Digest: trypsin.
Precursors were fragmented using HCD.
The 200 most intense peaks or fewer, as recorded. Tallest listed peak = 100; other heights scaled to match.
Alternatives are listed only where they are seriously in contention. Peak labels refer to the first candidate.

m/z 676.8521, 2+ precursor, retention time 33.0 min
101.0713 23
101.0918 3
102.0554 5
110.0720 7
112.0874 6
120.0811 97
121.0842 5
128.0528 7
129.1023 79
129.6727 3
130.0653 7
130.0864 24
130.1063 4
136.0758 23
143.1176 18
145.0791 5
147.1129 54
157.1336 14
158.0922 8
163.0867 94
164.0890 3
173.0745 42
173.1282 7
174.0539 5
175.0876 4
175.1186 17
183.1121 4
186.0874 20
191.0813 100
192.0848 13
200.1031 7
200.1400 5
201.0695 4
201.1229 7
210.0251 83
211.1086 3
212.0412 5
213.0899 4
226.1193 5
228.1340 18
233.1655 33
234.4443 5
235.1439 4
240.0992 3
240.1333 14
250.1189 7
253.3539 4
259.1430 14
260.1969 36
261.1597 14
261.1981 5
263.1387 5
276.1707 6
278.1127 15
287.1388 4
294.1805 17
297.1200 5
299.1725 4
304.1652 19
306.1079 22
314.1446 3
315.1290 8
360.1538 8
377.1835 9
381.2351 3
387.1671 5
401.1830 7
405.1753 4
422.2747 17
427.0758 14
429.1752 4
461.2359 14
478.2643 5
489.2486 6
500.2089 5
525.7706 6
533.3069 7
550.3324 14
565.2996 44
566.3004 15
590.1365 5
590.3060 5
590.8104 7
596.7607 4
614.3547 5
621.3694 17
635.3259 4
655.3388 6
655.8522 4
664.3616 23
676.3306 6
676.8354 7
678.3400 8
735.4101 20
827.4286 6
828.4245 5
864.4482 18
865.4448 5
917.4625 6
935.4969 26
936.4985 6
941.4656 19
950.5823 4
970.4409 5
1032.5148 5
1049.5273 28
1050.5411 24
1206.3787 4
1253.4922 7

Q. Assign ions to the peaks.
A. 191.0813 b(1), 120.0811 F immonium, 163.0867 a(1), 129.1023 y(1)-18, 147.1129 y(1), 1049.5273 y(9), 935.4969 y(8), 130.0864 y(1)-17, 101.0713 Q immonium, 735.4101 y(6), 304.1652 b(2), 864.4482 y(7), 422.2747 y(3), 621.3694 y(5), 294.1805 y(2), 550.3324 y(4), 192.0848 b(1) M+1, 315.1290 int. NAE, 533.3069 y(4)-17, 401.1830 b(3)-17, 936.4985 y(8) M+1, 489.2486 b(4), 276.1707 a(2), 102.0554 E immonium, 1032.5148 y(9)-17, 121.0842 F immonium M+1, 297.1200 int. NAE-18, 865.4448 y(7) M+1, 299.1725 int. LNA, 164.0890 a(1) M+1, 314.1446 int. NAQ

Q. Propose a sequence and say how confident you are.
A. (+43.01)-FLNAENAQKFK
Confidence: 99%

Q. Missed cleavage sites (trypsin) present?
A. 1 (after K9).

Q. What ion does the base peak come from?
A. m/z: 191.0813 | Ion: b(1) | Description: the first residue (F), charge 1+

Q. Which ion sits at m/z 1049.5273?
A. The signal at m/z 1049.5273 is annotated y(9): the last 9 residues (NAENAQKFK), charge 1+.